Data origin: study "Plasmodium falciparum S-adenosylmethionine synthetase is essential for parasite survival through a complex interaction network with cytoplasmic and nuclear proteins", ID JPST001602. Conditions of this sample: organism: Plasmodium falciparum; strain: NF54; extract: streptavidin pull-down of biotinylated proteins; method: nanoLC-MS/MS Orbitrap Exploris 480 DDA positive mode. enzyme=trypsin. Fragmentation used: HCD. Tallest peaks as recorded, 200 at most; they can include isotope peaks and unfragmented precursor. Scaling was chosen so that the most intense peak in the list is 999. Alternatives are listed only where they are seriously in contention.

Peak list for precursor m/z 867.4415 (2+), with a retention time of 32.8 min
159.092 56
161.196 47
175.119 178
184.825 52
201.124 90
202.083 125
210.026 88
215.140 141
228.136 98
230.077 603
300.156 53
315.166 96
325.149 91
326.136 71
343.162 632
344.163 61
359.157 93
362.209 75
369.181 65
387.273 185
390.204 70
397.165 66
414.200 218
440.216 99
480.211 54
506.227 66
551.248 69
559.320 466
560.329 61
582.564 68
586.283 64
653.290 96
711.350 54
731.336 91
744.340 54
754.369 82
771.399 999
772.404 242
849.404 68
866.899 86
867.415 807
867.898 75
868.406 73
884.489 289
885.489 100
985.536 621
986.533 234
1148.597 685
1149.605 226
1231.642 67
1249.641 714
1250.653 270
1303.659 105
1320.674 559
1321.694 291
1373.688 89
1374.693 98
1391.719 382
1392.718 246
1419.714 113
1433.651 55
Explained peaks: {"175.119": "y1 +R", "387.273": "y3 +VL", "559.320": "y5 +GD", "771.399": "y7 +PD", "884.489": "y8 +L", "985.536": "y9 +T", "1148.597": "y10 +Y", "1249.641": "y11 +T", "1320.674": "y12 +A", "1391.719": "y13 +A", "230.077": "b2 +ND", "343.162": "b3 +L", "414.200": "b4 +A", "586.283": "b6 +AT", "754.369": "y7-17", "1231.642": "y11-18", "1303.659": "y12-17", "1374.693": "y13-17", "325.149": "b3-18", "326.136": "b3-17", "731.336": "b7-18", "202.083": "a2", "315.166": "a3", "215.140": "internal TL", "300.156": "internal DLA", "344.163": "b3 M+1", "560.329": "y5 M+1", "772.404": "y7 M+1", "885.489": "y8 M+1", "986.533": "y9 M+1", "1149.605": "y10 M+1", "1250.653": "y11 M+1", "1392.718": "y13 M+1"}
Proposed peptide: NDLAATYTLPDGDVLR, 99%
Mods: none
Monoisotopic mass: 1732.8632 Da
Mass error: +3.0 ppm